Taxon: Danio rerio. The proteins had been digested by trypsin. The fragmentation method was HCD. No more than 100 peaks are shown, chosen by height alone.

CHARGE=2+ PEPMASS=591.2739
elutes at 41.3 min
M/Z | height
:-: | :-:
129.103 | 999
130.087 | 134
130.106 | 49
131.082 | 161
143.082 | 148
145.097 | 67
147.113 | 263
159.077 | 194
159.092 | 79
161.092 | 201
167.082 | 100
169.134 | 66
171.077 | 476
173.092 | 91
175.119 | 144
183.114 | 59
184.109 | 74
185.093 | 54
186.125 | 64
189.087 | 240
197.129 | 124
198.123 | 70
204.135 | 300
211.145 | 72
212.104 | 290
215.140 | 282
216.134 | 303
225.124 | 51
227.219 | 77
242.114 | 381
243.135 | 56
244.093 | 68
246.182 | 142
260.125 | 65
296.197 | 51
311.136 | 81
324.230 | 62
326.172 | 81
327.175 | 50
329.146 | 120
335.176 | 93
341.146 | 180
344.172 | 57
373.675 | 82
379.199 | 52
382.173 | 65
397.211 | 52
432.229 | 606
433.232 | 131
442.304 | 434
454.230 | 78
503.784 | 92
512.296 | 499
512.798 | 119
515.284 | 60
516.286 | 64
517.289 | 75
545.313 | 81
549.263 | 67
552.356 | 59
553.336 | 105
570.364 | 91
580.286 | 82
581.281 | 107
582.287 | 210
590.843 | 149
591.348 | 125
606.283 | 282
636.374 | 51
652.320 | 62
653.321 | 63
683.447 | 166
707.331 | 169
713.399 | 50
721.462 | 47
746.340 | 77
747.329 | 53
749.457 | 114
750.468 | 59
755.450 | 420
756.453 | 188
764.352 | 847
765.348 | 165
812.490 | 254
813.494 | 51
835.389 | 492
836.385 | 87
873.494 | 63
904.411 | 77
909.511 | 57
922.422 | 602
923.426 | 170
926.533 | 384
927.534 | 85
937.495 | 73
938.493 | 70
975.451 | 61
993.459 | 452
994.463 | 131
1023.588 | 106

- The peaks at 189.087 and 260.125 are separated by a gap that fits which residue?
  Measured gap 71.038 versus residue mass 71.037: a match to alanine (A).

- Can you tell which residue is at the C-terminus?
  The residue is arginine (R).

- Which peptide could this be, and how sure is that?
  STASAGTGGMWR, 0.99

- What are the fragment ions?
  y1: 175.119
y4: 549.263
y5: 606.283
y6: 707.331
y7: 764.352
y8: 835.389
y9: 922.422
y10: 993.459
b2: 189.087
b3: 260.125
y2-NH3: 344.172
y7-H2O: 746.340
y7-NH3: 747.329
y7-H2O 2+: 373.675
y9-H2O: 904.411
y10-H2O: 975.451
b2-H2O: 171.077
b3-H2O: 242.114
b4-H2O: 329.146
a2: 161.092
Imm-W: 159.092
y8 13C: 836.385
y9 13C: 923.426
y10 13C: 994.463